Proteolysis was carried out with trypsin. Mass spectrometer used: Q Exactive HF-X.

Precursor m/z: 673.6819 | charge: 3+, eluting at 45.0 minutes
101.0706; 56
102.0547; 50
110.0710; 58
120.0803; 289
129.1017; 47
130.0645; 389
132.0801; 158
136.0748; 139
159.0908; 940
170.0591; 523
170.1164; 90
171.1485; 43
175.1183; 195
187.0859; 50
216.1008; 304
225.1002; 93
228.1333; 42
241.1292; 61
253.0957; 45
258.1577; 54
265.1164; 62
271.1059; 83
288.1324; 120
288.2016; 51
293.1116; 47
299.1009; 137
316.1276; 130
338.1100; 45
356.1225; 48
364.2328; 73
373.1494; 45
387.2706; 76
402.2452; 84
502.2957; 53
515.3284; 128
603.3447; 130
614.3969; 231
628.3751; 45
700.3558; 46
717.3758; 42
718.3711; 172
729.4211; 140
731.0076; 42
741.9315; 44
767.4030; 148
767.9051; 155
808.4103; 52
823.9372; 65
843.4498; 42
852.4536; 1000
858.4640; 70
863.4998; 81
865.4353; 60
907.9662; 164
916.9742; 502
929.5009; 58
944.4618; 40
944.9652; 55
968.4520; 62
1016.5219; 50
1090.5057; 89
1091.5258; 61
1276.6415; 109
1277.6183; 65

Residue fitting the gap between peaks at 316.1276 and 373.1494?
Gap of 57.0218 observed, consistent with residue mass 57.0215 for glycine (G).

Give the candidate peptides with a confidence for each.
#1 WEGITRPYSAEDVINLR - 0.99

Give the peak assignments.
y1 175.1183, y2 288.2016, y3 402.2452, y4 515.3284, y5 614.3969, y6 729.4211, y7 858.4640, y8 929.5009, y11 1276.6415, y13(2+) 767.4030, y14(2+) 823.9372, y15(2+) 852.4536, y16(2+) 916.9742, b2 316.1276, b3 373.1494, y15-18(2+) 843.4498, y16-18(2+) 907.9662, a2 288.1324, internal-IN 228.1333, imm(E) 102.0547, imm(Y) 136.0748, imm(W) 159.0908, y13(2+)+i 767.9051

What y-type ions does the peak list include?
y1, y2, y3, y4, y5, y6, y7, y8, y11, y13, y14, y15 and y16.

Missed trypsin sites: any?
No.

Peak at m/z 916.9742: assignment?
m/z 916.9742 is labelled y16(2+), which refers to the last 16 residues (EGITRPYSAEDVINLR), charge 2+.